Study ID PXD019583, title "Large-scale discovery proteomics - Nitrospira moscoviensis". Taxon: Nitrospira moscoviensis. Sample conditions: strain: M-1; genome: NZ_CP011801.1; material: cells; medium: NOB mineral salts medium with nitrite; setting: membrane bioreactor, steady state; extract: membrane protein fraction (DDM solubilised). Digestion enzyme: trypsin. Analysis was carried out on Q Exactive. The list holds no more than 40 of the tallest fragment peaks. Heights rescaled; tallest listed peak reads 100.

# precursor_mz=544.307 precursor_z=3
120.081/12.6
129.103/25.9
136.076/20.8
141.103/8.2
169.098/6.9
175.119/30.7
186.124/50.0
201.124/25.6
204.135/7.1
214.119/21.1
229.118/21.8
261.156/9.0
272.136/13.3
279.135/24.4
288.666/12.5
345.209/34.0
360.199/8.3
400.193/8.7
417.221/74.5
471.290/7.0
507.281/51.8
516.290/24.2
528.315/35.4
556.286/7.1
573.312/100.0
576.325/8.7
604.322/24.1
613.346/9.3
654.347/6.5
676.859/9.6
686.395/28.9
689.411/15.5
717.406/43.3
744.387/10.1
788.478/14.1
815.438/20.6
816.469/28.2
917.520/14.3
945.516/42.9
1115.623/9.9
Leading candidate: AVRNYLVELGVGANR, probability 99%
Mods: none
Formula: C71H119N23O21
Calculated monoisotopic mass: 1629.8951 Da
Bonds covered: 9 of 14
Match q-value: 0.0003
Protein match: Peptidoglycan-associated protein (pal, A0A0K2GHI3)
Protein positions: 197-211
Protein's organism: Nitrospira moscoviensis
Precursor neutral mass: 1629.899 Da
Matched peaks: 136.076 -> imm(Y); 175.119 -> y1; 201.124 -> int. VE-CO; 214.119 -> int. GVG; 229.118 -> int. VE; 272.136 -> y2-NH3; 360.199 -> y3; 400.193 -> y4-NH3; 417.221 -> y4; 516.290 -> y5; 556.286 -> y6-NH3; 573.312 -> y6; 576.325 -> a5; 604.322 -> b5; 686.395 -> y7; 689.411 -> a6; 717.406 -> b6; 788.478 -> a7; 815.438 -> y8; 816.469 -> b7; 917.520 -> a8; 945.516 -> b8; 1115.623 -> b10